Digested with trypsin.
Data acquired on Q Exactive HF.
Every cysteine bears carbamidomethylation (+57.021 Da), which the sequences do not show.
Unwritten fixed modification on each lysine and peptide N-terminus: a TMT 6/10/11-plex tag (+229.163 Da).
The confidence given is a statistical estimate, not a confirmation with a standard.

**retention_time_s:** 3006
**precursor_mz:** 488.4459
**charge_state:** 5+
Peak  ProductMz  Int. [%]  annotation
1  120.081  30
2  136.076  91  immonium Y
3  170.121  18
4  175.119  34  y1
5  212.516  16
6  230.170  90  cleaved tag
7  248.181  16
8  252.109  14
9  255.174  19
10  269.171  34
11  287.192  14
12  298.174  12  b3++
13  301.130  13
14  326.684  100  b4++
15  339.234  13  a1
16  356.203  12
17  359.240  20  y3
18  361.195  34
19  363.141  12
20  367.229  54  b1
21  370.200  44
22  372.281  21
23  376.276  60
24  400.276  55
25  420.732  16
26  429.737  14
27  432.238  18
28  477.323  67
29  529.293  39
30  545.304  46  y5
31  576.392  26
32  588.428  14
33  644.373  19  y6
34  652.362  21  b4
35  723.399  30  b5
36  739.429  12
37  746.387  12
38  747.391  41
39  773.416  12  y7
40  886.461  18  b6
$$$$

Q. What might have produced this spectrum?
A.
- HIDGAYVYHNEHEVGEAIR (0.99)

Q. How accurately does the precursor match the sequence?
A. -1.9 ppm, based on a calculated m/z of 488.4468.

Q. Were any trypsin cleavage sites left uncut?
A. No missed sites.